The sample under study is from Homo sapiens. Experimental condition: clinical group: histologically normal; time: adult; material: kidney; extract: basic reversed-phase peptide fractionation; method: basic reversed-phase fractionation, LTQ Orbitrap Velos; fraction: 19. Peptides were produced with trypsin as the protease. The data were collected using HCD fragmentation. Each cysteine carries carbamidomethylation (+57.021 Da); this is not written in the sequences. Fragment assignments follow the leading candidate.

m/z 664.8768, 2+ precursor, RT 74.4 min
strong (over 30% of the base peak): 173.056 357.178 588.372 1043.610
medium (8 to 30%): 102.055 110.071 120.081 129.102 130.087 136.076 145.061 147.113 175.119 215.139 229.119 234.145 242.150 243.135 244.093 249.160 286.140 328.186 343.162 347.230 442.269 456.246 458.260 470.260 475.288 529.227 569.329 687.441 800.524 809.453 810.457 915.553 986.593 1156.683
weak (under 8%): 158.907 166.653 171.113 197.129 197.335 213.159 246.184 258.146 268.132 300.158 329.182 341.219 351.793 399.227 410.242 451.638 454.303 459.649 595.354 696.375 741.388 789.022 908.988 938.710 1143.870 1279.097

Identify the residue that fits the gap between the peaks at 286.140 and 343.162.
The gap is 57.022, which matches glycine (G), residue mass 57.021.

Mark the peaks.
mz,ion
102.06,imm E
129.10,y1-H2O
130.09,y1-NH3
145.06,a1
147.11,y1
171.11,int IG
173.06,b1
213.16,int LV
229.12,int DL
234.15,y2
242.15,int LQ
244.09,int GAD
258.15,a2
268.13,b2-H2O
286.14,b2
300.16,int ADL
328.19,int DLV
329.18,int QIS
341.22,int VLQ
343.16,b3
347.23,y3
357.18,int IGAD
399.23,int ADLV
442.27,int LQIS
454.30,int LVLQ
458.26,y4-NH3
475.29,y4
529.23,b5
588.37,y5
687.44,y6
800.52,y7
915.55,y8
986.59,y9
1043.61,y10

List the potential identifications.
- (carb)-EIGADLVLQISK, firm, 99%